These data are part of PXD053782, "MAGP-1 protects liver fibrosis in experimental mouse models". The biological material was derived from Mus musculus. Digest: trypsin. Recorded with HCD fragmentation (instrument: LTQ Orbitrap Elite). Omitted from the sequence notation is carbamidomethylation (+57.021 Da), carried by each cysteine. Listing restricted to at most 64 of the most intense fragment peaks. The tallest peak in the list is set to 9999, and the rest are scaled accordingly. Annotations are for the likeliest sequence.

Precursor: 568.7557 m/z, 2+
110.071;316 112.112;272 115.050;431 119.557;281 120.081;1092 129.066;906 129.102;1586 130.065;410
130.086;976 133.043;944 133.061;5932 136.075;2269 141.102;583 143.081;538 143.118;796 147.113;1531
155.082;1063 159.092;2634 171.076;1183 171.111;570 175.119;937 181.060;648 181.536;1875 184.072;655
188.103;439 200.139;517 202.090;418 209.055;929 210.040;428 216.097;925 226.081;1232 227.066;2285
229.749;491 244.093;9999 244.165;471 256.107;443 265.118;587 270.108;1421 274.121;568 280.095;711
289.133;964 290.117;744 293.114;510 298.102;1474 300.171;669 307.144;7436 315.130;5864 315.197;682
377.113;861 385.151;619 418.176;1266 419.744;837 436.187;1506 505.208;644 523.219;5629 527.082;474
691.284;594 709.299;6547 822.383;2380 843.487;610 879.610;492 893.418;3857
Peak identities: 147.113 (y1); 307.144 (y2); 436.187 (y3); 523.219 (y4); 709.299 (y5); 822.383 (y6); 893.418 (y7); 244.093 (b2); 315.130 (b3); 129.102 (y1-H2O); 130.086 (y1-NH3); 289.133 (y2-H2O); 290.117 (y2-NH3); 418.176 (y3-H2O); 505.208 (y4-H2O); 691.284 (y5-H2O); 226.081 (b2-H2O); 227.066 (b2-NH3); 298.102 (b3-NH3); 216.097 (a2); 256.107 (internal-WS-H2O); 274.121 (internal-WS); 300.171 (internal-LW); 377.113 (internal-SEC); 133.043 (immonium C(cam)); 159.092 (immonium W)
Potential peptides: {"DQALWSECK": 0.99}
Monoisotopic mass: 1135.4968 Da | Mass error: +0.0 ppm | Bond coverage: 7 of 8 | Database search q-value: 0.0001 | Protein match: Transmembrane 4 superfamily member 4 (Tm4sf4, Q3TMT3) | Location: 139-147 | Organism: Mus musculus | Precursor neutral mass: 1135.497 Da